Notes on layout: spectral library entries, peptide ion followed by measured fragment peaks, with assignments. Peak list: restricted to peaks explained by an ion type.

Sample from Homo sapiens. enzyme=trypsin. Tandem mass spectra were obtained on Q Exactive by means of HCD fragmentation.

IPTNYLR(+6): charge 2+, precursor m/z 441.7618
136.076,198 imm(Y)
164.113,42 y1-NH3
171.113,210 internal PT-CO
181.140,275 y1
183.150,409 a2
199.108,145 internal PT
211.145,224 b2
216.098,60 internal TN
294.225,53 y2
376.215,37 y6-H2O 2+
385.219,999 y6 2+
457.287,99 y3
476.215,42 internal PTNY
554.304,57 y4-NH3
571.331,507 y4
654.364,47 y5-H2O
655.354,41 y5-NH3
672.378,995 y5
751.420,70 y6-H2O
752.405,49 y6-NH3
769.431,725 y6
Confidence: secure, 99%

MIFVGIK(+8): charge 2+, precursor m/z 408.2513
104.053,499 imm(M)
120.081,742 imm(F)
137.116,162 y1-H2O
155.127,256 y1
217.137,999 a2
219.150,111 internal FV-CO
233.165,47 internal IF-CO
245.132,139 b2
247.145,113 internal FV
261.160,54 internal IF
268.211,50 y2
304.167,206 internal FVG
325.234,249 y3
417.251,86 internal IFVG
424.302,155 y4
571.370,551 y5
684.454,221 y6
Confidence: secure, 99%